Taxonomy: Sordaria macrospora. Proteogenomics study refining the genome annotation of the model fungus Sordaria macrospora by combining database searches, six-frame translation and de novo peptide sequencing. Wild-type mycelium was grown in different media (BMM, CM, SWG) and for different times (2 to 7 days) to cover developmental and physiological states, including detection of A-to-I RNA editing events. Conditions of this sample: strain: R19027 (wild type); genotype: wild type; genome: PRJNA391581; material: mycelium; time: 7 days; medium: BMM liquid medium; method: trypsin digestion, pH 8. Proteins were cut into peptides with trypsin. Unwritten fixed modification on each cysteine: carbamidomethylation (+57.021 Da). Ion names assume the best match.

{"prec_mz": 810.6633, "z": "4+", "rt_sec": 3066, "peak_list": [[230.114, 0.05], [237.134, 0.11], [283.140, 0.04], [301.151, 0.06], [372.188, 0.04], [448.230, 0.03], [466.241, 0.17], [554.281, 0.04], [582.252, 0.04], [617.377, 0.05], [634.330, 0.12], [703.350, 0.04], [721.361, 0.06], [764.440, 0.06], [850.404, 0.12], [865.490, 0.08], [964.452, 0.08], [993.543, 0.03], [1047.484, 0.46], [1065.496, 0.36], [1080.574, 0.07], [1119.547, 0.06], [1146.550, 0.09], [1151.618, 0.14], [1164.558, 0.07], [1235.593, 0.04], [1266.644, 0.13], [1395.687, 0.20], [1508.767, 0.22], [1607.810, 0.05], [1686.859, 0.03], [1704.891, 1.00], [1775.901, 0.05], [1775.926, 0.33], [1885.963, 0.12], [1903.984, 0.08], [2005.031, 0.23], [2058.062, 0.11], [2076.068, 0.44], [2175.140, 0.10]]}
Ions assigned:
617.377,y6
764.440,y7 +F
865.490,y8 +T
993.543,y9 +Q
1080.574,y10 +S
1151.618,y11 +A
1266.644,y12 +D
1395.687,y13 +E
1508.767,y14 +I
1704.891,y16 +PV
1775.926,y17 +A
1903.984,y18 +Q
2005.031,y19 +T
2076.068,y20 +A
2175.140,y21 +V
237.134,b2 +HV
466.241,b4 +TQ
634.330,b6 +PA
721.361,b7 +S
850.404,b8 +E
964.452,b9 +N
1065.496,b10 +T
1164.558,b11 +V
1235.593,b12 +A
1885.963,y18-H2O
2058.062,y20-H2O
448.230,b4-H2O
703.350,b7-H2O
1047.484,b10-H2O
1146.550,b11-H2O
230.114,int TQ
283.140,int ATQ-H2O
301.151,int ATQ
372.188,int ATQA
554.281,int PVIED
Sequences that fit:
  HVTQPASENTVATQAPVIEDASQTFSGGIRK - 0.99
Modified residues: none
Theoretical neutral mass: 3238.6218 Da
Error: +0.7 ppm
Share of listed intensity explained: 96%
Stretches of unproven order: H1-V2, T3-Q4, P5-A6, P16-V17, S26-K31